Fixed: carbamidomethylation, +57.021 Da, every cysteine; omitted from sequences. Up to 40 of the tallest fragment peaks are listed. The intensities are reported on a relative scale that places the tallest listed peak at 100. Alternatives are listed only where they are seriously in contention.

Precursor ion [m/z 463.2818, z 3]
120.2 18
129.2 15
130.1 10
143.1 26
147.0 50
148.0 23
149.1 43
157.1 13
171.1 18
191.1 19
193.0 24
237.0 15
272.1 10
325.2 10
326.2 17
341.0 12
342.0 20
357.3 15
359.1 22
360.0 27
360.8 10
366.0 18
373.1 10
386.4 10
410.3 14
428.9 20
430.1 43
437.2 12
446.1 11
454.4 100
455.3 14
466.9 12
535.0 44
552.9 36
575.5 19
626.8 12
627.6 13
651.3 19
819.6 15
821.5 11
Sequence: LGITAIDHIPPLK (99%)
Modified residues: none | Backbone bonds with an ion: 8 of 12 | Measured neutral mass: 1386.824 Da
Peak labels:
120.2 18 ?
129.2 15 y1-H2O+
130.1 10 ?
143.1 26 a2+
147.0 50 y1+
148.0 23 ?
149.1 43 ?
157.1 13 ?
171.1 18 b2+
191.1 19 ?
193.0 24 ?
237.0 15 ?
272.1 10 ?
325.2 10 ?
326.2 17 ?
341.0 12 ?
342.0 20 ?
357.3 15 y3+
359.1 22 ?
360.0 27 ?
360.8 10 ?
366.0 18 ?
373.1 10 ?
386.4 10 ?
410.3 14 y7++
428.9 20 ?
430.1 43 ?
437.2 12 ?
446.1 11 ?
454.4 100 y4+
455.3 14 y4+ M+1
466.9 12 y8++
535.0 44 ?
552.9 36 y10++
575.5 19 ?
626.8 12 ?
627.6 13 ?
651.3 19 ?
819.6 15 y7+
821.5 11 b8+

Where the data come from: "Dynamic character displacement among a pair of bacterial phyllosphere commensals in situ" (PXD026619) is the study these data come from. The study's record names Rhizobium sp. Leaf68 and Sphingomonas sp. Leaf257. enzyme=trypsin. Measured on Orbitrap Fusion (HCD). The fragment scans are low resolution (about ±0.5 m/z).